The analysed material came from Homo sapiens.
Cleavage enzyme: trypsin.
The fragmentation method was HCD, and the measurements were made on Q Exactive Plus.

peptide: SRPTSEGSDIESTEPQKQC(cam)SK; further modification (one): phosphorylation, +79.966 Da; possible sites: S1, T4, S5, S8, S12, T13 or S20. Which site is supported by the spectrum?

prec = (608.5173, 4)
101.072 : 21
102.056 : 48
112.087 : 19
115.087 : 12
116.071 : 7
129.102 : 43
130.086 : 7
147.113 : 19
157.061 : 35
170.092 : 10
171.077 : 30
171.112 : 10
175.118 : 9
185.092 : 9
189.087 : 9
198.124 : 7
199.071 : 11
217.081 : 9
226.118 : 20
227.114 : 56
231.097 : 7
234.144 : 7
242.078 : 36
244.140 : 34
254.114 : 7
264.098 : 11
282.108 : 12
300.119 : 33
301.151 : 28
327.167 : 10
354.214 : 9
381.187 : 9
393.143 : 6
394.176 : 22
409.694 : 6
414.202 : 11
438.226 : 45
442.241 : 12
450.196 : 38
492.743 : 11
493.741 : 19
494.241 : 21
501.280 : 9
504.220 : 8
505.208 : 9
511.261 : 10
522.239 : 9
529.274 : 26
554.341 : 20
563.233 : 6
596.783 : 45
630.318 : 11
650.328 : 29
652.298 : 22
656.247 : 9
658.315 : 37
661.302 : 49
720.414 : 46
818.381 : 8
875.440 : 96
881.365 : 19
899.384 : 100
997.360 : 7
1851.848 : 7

S8 bears the modification, and the peptide is SRPTSEGS(ph)DIESTEPQKQC(cam)SK. Judged by b5 at 529.274 and b6 at 658.315, the fit is to S8 and not to S5. b4 at 442.241, b5 at 529.274 and b6 at 658.315 will fit S8 but will not fit T4. A modification at S8 accounts for y10++ at 596.783, y11++ at 661.302 and b9 at 997.360, whereas one at S12 does not.

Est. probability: 0.99
Ion assignments: imm Q = 101.072, imm E = 102.056, imm R-NH3 = 112.087, y1-H2O = 129.102, y1-NH3 = 130.086, y1 = 147.113, internal TS-H2O = 171.077, internal TS = 189.087, internal PQ-CO = 198.124, internal SE-H2O = 199.071, internal SE = 217.081, internal PQ = 226.118, b2-NH3 = 227.114, internal TE = 231.097, y2 = 234.144, b2 = 244.140, internal PQK = 354.214, y6-NH3++ = 381.187, y3 = 394.176, y7++ = 438.226, b4 = 442.241, b9-H3PO4++ = 450.196, y8-H2O++ = 493.741, y8-H2O++ isotope = 494.241, a5 = 501.280, y4-H2O = 504.220, y4-NH3 = 505.208, b5-H2O = 511.261, y4 = 522.239, b5 = 529.274, y10++ = 596.783, a6 = 630.318, y5 = 650.328, y11-H2O++ = 652.298, b6 = 658.315, y11++ = 661.302, y7 = 875.440, b9-H3PO4 = 899.384, b9 = 997.360